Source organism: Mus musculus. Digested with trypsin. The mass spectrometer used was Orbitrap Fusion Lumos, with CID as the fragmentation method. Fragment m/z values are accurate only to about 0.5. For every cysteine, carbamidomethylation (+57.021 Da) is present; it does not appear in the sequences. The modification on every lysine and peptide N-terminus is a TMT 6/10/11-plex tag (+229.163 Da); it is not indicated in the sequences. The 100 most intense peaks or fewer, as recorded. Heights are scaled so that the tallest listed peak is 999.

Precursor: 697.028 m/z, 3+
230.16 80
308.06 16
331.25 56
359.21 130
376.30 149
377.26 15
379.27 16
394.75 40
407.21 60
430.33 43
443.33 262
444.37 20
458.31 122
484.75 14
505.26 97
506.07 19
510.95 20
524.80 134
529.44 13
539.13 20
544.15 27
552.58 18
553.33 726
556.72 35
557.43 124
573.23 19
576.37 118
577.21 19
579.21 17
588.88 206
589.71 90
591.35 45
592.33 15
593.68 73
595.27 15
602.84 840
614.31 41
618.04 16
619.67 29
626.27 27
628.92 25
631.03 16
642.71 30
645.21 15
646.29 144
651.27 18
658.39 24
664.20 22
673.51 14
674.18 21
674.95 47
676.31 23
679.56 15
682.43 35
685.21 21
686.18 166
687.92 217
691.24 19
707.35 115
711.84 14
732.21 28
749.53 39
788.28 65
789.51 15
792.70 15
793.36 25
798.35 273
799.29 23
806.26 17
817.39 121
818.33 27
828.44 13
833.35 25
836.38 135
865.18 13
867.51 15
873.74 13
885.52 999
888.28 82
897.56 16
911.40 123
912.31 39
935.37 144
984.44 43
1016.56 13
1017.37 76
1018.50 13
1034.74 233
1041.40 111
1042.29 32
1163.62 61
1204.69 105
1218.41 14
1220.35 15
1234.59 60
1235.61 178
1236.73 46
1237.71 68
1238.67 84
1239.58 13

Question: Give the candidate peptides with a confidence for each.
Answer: IGPEGDLHGVPPGECAVR [99%]

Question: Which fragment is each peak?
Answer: 394.75 y7^2, 443.33 y8^2, 505.26 y4, 506.07 y4 13C, 524.80 b8^2, 553.33 b9^2, 602.84 b10^2, 626.27 b4, 646.29 y12^2, 788.28 y7, 798.35 b6, 799.29 b6 13C, 836.38 y16-H2O^2, 885.52 y8, 911.40 b7, 912.31 b7 13C, 984.44 y9, 1041.40 y10, 1042.29 y10 13C, 1204.69 b10

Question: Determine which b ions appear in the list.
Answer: b4, b6, b7, b8, b9 and b10.

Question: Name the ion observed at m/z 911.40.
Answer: That's b7 at m/z 911.40, in other words the first 7 residues (IGPEGDL), charge 1+.